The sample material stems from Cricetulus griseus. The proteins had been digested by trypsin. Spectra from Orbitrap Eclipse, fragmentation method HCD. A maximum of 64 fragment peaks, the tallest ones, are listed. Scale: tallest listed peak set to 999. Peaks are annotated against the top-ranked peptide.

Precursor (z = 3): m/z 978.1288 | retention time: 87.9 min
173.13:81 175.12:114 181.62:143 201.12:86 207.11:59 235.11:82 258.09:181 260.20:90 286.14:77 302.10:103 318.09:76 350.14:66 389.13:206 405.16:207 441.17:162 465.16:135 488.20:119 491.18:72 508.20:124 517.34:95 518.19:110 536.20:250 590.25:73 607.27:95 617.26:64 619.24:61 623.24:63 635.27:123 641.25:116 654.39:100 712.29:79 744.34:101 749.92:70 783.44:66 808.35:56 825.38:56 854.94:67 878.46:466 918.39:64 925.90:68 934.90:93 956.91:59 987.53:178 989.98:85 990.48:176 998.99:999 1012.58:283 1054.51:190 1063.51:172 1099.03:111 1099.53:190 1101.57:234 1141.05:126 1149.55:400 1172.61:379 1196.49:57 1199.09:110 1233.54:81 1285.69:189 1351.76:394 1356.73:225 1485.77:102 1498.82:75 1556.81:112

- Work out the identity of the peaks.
  260.20 y2, 517.34 y5, 654.39 y6, 783.44 y7, 987.53 y9, 1101.57 y10, 1172.61 y11, 1285.69 y12, 1356.73 y13, 1485.77 y14, 1556.81 y15, 998.99 y19++, 1063.51 y20++, 1099.03 y21++, 1149.55 y22++, 1199.09 y23++, 235.11 b2, 350.14 b3, 465.16 b4, 536.20 b5, 635.27 b6, 989.98 y19-H2O++, 990.48 y19-NH3++, 1054.51 y20-H2O++, 1141.05 y22-NH3++, 518.19 b5-H2O, 617.26 b6-H2O, 918.39 b9-H2O, 207.11 a2, 508.20 a5, 607.27 a6, 173.13 int. VT-CO, 201.12 int. VT, 286.14 int. DAV, 302.10 int. DDA, 318.09 int. SDD, 389.13 int. SDDA, 441.17 int. PNND, 641.25 int. PNNDAE, 1099.53 y21++ iso1

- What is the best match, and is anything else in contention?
  1. FSDDAVTAEPNNDAEALANGFEHSGLLK (99%)